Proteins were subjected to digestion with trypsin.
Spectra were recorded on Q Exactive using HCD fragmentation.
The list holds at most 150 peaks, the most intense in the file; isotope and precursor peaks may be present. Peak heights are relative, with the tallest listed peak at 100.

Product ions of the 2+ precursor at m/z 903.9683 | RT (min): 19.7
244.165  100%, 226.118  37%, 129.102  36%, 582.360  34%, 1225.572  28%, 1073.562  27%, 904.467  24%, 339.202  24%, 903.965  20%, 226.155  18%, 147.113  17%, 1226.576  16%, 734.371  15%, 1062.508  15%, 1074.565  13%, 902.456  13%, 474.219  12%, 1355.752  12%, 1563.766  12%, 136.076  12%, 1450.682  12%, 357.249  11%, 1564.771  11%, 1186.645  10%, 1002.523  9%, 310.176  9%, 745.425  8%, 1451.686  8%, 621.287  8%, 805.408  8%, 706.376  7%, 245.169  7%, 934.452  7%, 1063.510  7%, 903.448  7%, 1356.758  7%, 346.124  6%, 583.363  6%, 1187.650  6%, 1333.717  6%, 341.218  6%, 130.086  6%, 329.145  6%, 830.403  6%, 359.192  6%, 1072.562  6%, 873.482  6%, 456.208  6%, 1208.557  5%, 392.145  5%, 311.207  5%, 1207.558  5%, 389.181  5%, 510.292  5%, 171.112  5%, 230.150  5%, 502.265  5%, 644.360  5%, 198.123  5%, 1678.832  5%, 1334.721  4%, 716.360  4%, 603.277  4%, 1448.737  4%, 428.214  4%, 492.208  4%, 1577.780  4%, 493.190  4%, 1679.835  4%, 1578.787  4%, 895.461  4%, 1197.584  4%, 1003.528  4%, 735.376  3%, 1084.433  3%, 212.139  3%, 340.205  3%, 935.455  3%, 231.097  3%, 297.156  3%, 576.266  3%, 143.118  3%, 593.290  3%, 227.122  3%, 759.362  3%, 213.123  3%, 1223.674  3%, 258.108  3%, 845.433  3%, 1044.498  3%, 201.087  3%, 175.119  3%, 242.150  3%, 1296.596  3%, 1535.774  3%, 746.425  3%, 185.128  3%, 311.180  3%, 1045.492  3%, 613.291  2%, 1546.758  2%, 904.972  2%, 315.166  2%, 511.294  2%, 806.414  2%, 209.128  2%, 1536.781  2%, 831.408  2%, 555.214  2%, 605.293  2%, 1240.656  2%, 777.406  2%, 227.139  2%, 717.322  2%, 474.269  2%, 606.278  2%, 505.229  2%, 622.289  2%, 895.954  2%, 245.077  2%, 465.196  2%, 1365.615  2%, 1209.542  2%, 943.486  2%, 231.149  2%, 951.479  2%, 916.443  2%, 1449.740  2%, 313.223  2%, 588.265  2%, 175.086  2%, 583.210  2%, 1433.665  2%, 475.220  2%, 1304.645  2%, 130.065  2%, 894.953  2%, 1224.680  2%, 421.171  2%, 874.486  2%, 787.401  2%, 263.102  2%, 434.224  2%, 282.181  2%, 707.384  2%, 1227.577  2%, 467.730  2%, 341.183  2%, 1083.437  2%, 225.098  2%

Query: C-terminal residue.
K = lysine.

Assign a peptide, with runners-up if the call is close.
KTEDFIAEQYPQIPK (prob. 0.99)

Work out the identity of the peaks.
244.165 y2 | 226.118 int PQ | 129.102 y1-H2O | 582.360 y5 | 1225.572 b10 | 1073.562 y9 | 904.467 precursor++ isotope | 339.202 int PQI | 903.965 precursor++ | 226.155 y2-H2O | 147.113 y1 | 1226.576 b10 isotope | 734.371 b6 | 1062.508 b9 | 1074.565 y9 isotope | 474.219 b4 | 1563.766 b13 | 136.076 immonium Y | 1450.682 b12 | 357.249 y3 | 1564.771 b13 isotope | 1186.645 y10 | 1002.523 y8 | 745.425 y6 | 1451.686 b12 isotope | 621.287 b5 | 805.408 b7 | 706.376 a6 | 245.169 y2 isotope | 934.452 b8 | 1063.510 b9 isotope | 346.124 int TED | 583.363 y5 isotope | 1187.650 y10 isotope | 1333.717 y11 | 130.086 y1-NH3 | 329.145 int AEQ | 359.192 b3 | 873.482 y7 | 456.208 b4-H2O | 1208.557 b10-H2O isotope | 392.145 int EDF | 1207.558 b10-H2O | 389.181 int QYP | 230.150 b2 | 502.265 int YPQI | 198.123 int PQ-CO | 1678.832 y14 | 1334.721 y11 isotope | 716.360 b6-H2O | 603.277 b5-H2O | 1448.737 y12 | 492.208 int AEQY | 1577.780 y13 | 493.190 int TEDF | 1679.835 y14 isotope | 1578.787 y13 isotope | 895.461 precursor-NH3++ | 1197.584 a10 | 1003.528 y8 isotope | 735.376 b6 isotope | 212.139 b2-H2O | 340.205 int PQI isotope | 935.455 b8 isotope | 231.097 int TE | 593.290 a5 | 227.122 int PQ isotope | 213.123 b2-NH3 | 258.108 int EQ | 1044.498 b9-H2O | 201.087 int AE | 242.150 int QI | 1535.774 a13 | 746.425 y6 isotope | 185.128 int IA | 1045.492 b9-H2O isotope | 613.291 b10++ | 904.972 precursor++ 2nd isotope | 806.414 b7 isotope | 1536.781 a13 isotope | 227.139 y2-NH3 | 505.229 int EDFI | 622.289 b5 isotope | 895.954 precursor-NH3++ isotope | 245.077 int ED | 916.443 b8-H2O | 1449.740 y12 isotope | 1433.665 b12-NH3 | 475.220 b4 isotope | 894.953 precursor-H2O++ | 421.171 int EQY | 874.486 y7 isotope | 787.401 b7-H2O | 263.102 int DF | 707.384 a6 isotope | 1227.577 b10 2nd isotope | 467.730 b8++ | 341.183 b3-H2O

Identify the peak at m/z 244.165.
The identity of the m/z 244.165 peak is y2: the last 2 residues (PK), charge 1+.

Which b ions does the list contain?
b2, b3, b4, b5, b6, b7, b8, b9, b10, b12 and b13.

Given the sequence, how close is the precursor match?
The theoretical value, m/z 903.9673, yields a relative error of +1.2 ppm.

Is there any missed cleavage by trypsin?
The number of missed sites is 1: after K1.